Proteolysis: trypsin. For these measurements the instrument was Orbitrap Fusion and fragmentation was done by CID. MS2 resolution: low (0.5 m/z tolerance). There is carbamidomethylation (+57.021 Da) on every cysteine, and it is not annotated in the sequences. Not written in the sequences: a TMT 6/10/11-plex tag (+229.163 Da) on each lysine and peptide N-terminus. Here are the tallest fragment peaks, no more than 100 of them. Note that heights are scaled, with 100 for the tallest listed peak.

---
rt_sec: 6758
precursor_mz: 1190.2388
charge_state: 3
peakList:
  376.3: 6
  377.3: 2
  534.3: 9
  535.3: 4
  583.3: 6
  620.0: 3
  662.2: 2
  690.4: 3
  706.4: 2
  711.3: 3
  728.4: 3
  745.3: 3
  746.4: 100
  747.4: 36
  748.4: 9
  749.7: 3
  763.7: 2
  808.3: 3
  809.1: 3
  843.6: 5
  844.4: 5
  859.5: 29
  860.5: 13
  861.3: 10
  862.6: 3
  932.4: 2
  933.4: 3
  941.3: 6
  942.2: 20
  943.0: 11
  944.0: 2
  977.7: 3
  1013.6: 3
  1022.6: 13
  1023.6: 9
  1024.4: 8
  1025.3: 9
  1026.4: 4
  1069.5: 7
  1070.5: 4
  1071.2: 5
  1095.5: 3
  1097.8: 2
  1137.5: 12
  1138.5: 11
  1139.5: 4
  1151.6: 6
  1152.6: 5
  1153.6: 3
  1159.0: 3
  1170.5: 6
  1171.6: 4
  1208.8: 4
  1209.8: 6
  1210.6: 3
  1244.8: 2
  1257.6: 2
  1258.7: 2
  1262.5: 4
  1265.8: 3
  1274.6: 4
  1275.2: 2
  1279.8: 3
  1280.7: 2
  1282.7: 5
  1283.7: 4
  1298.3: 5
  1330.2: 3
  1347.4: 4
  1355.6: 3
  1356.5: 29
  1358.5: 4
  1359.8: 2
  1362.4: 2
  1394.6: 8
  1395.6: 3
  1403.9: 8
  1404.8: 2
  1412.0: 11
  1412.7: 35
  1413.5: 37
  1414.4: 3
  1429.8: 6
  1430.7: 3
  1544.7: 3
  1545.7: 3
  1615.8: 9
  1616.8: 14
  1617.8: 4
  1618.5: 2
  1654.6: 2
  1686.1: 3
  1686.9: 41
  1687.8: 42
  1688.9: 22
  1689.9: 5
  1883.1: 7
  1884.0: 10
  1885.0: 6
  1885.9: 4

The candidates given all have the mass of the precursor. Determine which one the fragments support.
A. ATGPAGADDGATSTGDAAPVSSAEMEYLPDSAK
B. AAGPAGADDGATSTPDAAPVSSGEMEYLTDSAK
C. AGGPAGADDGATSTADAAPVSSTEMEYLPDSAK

The answer is C. b and y ions that find a matching peak: 9 for A, 3 for B and 24 for C.

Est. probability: 99%
Labelled peaks: 746.4 is y5, 1687.8 is y13 iso1, 1686.9 is y13, 747.4 is y5 iso1, 859.5 is y6, 942.2 is b20^2 or y15^2, 860.5 is y6 iso1, 1022.6 is y7, 1412.0 is b28^2, 1615.8 is b17, 1023.6 is y7 iso1, 534.3 is y3, 1394.6 is y10-NH3, 1069.5 is b11, 583.3 is b5, 376.3 is y1, 1170.5 is b12, 1151.6 is y8, 1282.7 is y9, 1171.6 is b12 iso1, 1283.7 is y9 iso1, 535.3 is y3 iso1, 728.4 is y5-H2O, 1395.6 is y10-NH3 iso1, 1355.6 is b27^2, 711.3 is b7, 977.7 is y16^2, 1544.7 is b16, 1545.7 is b16 iso1, 1257.6 is b13, 377.3 is y1 iso1, 1258.7 is b13 iso1